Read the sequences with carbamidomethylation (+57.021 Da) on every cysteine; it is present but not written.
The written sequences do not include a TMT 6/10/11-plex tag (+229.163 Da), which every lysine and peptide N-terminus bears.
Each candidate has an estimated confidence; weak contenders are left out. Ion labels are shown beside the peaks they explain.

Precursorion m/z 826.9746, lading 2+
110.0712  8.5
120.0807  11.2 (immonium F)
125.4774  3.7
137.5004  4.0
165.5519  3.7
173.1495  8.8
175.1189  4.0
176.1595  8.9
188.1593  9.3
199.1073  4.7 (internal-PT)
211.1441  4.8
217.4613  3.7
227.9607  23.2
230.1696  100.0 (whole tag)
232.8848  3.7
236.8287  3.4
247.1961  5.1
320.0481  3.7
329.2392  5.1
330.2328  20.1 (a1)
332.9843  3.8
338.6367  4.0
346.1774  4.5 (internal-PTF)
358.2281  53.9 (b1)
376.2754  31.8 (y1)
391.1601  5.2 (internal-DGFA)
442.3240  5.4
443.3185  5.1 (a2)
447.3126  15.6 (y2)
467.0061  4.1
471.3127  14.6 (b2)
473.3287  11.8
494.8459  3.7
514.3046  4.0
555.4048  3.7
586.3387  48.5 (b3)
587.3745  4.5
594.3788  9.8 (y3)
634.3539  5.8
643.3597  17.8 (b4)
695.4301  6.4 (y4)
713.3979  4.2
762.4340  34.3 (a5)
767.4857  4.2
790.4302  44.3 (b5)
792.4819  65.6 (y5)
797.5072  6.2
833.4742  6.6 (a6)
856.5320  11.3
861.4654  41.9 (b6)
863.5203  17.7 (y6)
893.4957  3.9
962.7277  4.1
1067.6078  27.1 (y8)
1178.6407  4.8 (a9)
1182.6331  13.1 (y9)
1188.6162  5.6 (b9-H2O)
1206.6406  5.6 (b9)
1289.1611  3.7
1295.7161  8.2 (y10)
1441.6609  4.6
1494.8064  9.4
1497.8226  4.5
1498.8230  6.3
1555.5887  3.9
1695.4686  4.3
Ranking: {"QIDGFAPTFAK": 0.99}
Mods: only the fixed ones
Molecular formula: C72[13C]8H123N15[15N]2O20
Theoretical neutral mass: 1651.9339 Da
Explained intensity: 74%
Bond coverage: 10 of 10
Observed mass: 1651.935 Da
Stretches of unproven order: none

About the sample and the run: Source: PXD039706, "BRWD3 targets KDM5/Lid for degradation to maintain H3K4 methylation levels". Sampled organism(s): Drosophila melanogaster. The sample: material: embryos; time: 18-24 h after egg laying; extract: anti-HA immunoprecipitation; mixed conditions: BRWD3-HA IP and Oregon-R control IP, 3 replicates each. The digest was prepared with trypsin. Fragmentation was carried out by HCD, with Orbitrap Fusion as the instrument.